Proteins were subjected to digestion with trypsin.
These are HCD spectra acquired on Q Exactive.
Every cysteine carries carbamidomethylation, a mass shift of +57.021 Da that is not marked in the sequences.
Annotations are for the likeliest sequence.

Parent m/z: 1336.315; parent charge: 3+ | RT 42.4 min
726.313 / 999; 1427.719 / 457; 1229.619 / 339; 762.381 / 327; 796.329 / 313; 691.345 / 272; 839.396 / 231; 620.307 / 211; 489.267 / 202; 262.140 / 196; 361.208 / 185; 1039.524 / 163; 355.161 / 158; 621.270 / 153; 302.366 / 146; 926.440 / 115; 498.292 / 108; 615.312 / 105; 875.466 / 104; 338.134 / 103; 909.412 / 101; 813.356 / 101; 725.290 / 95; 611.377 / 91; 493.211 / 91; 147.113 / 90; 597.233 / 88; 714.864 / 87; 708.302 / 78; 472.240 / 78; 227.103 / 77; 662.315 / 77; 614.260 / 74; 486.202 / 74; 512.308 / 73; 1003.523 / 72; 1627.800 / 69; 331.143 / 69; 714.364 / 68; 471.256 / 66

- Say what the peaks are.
  y13 1427.719 | y11 1229.619 | y7 762.381 | b7-NH3 796.329 | y6 691.345 | y5 620.307 | y4 489.267 | y2 262.140 | y3 361.208 | b9 1039.524 | b3 355.161 | b8 926.440 | y11^2 615.312 | y8 875.466 | b3-NH3 338.134 | b8-NH3 909.412 | b7 813.356 | b6-NH3 725.290 | y1 147.113 | b5-NH3 597.233 | y13^2 iso1 714.864 | y4-NH3 472.240 | int(PE) 227.103 | b5 614.260 | b4 486.202 | y9 1003.523 | y15 1627.800 | int(AMQ) 331.143 | y13^2 714.364 | y4-H2O 471.256

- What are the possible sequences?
  QPEMQQALIQQLQNSQGQSNQAEPTPEQIAAMQVDK, 99%

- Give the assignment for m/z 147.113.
  The ion y1 accounts for m/z 147.113: the last residue (K), charge 1+.

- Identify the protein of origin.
  DUF945 domain-containing protein (JBK99_07375, A0A4V4P5E0), residues 415 to 450; the same sequence is also encoded elsewhere (other genes: 2).